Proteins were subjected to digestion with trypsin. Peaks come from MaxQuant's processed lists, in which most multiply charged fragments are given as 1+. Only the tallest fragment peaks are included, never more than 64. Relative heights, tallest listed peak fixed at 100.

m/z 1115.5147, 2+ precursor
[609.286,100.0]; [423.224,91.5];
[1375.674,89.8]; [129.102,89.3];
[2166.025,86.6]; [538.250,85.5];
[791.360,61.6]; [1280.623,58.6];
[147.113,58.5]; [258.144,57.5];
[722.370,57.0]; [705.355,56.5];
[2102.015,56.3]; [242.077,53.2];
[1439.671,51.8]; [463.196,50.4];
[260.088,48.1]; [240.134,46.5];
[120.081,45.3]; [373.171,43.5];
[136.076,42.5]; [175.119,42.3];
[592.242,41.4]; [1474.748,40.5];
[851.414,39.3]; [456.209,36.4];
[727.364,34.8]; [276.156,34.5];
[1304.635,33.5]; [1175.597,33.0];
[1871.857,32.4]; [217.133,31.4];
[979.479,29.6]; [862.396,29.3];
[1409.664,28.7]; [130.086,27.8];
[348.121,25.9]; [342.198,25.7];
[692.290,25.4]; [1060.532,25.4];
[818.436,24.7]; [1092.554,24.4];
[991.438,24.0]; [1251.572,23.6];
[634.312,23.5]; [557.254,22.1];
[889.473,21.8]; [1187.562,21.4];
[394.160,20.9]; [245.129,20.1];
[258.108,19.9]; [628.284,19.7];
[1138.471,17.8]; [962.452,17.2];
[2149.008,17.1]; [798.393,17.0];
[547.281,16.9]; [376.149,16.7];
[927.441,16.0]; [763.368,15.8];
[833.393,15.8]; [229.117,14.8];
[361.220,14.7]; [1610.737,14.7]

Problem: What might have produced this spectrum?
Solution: KEDM[+15.9949]TAVAEM[+15.9949]IQELADFEK (99%)

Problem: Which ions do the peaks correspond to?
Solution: 120.081 (F immonium), 129.102 (y1-H2O), 130.086 (y1-NH3), 147.113 (y1), 240.134 (b2-H2O), 258.108 (internal QE), 258.144 (b2), 276.156 (y2), 348.121 (internal AEM[+15.9949]), 373.171 (b3), 423.224 (y3), 456.209 (b4-CH4SO), 538.250 (y4), 557.254 (b5-CH4SO), 609.286 (y5), 692.290 (b6), 722.370 (y6), 727.364 (b7-CH4SO), 763.368 (a7), 791.360 (b7), 798.393 (b8-CH4SO), 851.414 (y7), 862.396 (b8), 927.441 (b9-CH4SO), 962.452 (y8-NH3), 979.479 (y8), 991.438 (b9), 1092.554 (y9), 1138.471 (b10), 1175.597 (y10-CH4SO), 1187.562 (b11-CH4SO), 1304.635 (y11-CH4SO), 1375.674 (y12-CH4SO), 1439.671 (y12), 1474.748 (y13-CH4SO)

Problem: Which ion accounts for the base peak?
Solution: The identity of the m/z 609.286 peak is y5: the last 5 residues (ADFEK), charge 1+.